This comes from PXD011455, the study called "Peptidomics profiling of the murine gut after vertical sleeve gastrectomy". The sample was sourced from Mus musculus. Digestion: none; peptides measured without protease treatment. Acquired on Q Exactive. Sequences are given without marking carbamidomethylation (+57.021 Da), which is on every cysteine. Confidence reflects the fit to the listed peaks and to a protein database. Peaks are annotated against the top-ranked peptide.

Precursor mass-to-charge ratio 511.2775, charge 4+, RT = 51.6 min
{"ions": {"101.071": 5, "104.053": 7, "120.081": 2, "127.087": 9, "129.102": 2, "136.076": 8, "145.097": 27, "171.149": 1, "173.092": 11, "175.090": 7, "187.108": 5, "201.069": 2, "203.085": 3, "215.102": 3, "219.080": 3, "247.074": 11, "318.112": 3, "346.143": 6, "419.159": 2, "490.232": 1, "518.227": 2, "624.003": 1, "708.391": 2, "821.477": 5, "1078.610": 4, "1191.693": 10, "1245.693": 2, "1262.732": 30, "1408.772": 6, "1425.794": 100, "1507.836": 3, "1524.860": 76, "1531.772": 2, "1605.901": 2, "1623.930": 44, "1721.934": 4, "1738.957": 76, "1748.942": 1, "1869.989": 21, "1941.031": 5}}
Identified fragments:
y(9)+	1078.610
y(10)+ +L	1191.693
y(11)+ +A	1262.732
y(12)+ +Y	1425.794
y(13)+ +V	1524.860
y(14)+ +V	1623.930
y(15)+ +D	1738.957
y(16)+ +M	1869.989
y(16)+++	624.003
y(17)+ +A	1941.031
b(2)+ +TA	173.092
b(4)+ +MD	419.159
b(5)+ +V	518.227
y(11)-NH3+	1245.693
y(12)-NH3+	1408.772
y(13)-NH3+	1507.836
y(15)-NH3+	1721.934
a(2)+	145.097
a(5)+	490.232
int(AM-CO)	175.090
int(DV-CO)	187.108
int(AM)	203.085
int(DV)	215.102
int(MD-CO)	219.080
int(MD)	247.074
int(AMD)	318.112
int(MDV)	346.143
imm. Q	101.071
imm. M	104.053
imm. Y	136.076
Sequence: TAMDVVYALKRQGRTLYG
Confidence in the match: very high
Runners-up: none in contention
Chemical formula: C90H148N26O26S; Precursor mass error: +1.5 ppm; Observed mass: 2041.081 Da